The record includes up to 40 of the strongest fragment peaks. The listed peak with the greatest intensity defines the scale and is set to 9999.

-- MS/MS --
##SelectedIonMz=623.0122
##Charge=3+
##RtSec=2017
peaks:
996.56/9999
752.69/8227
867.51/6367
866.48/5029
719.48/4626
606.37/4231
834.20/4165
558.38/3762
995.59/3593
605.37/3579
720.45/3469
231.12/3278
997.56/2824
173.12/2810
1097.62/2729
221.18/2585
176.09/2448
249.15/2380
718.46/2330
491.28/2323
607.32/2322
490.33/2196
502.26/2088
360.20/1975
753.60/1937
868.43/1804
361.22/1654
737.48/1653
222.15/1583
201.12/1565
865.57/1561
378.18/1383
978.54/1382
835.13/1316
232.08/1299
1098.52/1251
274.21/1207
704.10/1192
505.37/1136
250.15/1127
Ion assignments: {"737.48": "y6", "752.69": "y13 2+", "502.26": "y13 3+", "834.20": "y14 2+ +Y", "201.12": "b2 +SL", "173.12": "a2", "231.12": "y4 2+ or b4 2+", "704.10": "y12 2+ or b12 2+"}
Peptide: SLYPLDKEAIFESVKK
Probability correct: 0.90
PTMs: none
Formula: C87H139N19O26
Calculated monoisotopic mass: 1866.0139 Da
Precursor error: +0.5 ppm
Explained intensity: 22%
Backbone bonds with an ion: 3 of 15
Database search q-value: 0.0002
Measured neutral mass: 1866.015 Da
Order not fixed by the main ion series: S1-L2, P4-I10, F11-K16

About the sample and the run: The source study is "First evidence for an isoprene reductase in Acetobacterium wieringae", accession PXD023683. Sample details: organism: enrichment culture (Acetobacterium wieringae and Comamonas sp.); material: cells; medium: H2/bicarbonate minimal medium; treatment: no isoprene; time: 10 days. Digested with trypsin. Instrument and fragmentation method: Orbitrap Fusion Lumos, HCD. Expect fragment mass errors of up to 0.5 m/z.